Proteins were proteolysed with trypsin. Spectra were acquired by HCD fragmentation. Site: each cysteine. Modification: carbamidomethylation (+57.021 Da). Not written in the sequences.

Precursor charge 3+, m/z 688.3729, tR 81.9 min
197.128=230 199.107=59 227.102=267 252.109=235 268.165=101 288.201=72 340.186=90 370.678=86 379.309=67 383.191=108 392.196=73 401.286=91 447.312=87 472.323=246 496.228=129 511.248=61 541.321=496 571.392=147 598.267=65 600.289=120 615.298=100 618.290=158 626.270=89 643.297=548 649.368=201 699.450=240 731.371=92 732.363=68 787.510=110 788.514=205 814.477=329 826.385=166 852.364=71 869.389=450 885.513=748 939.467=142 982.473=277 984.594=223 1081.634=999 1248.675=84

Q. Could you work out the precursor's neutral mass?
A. 2062.097 Da, where the mass equals 3 times (m/z − 1.00728).

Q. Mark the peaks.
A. int PV = 197.128; int PE-CO = 199.107; int PE = 227.102; b(2) = 252.109; int PVA = 268.165; y(2) = 288.201; int PEL = 340.186; b(6) 2+ = 370.678; int PVAD = 383.191; int PFF = 392.196; y(3) = 401.286; y(4) = 472.323; b(4) = 496.228; int PVADQ = 511.248; y(10) 2+ = 541.321; y(5) = 571.392; a(5) = 615.298; int PFFPE = 618.290; b(5) = 643.297; y(6) = 699.450; int PFFPEL = 731.371; y(7) = 814.477; b(7) = 869.389; y(8) = 885.513; b(8) = 982.473; y(10) = 1081.634

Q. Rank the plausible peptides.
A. [+43.0058]-HAPFFPELPVADQVALLR (prob. 99%)

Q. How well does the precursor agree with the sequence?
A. The calculated m/z is 688.3739, so the error is -1.5 ppm.

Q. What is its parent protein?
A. Nuclear receptor subfamily 2 group F member 6 (NR2F6, P10588), residues 219 to 236.

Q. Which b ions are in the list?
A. b2, b4, b5, b6, b7 and b8.

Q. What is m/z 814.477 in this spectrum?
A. m/z 814.477 is identified as y(7), representing the last 7 residues (DQVALLR), charge 1+.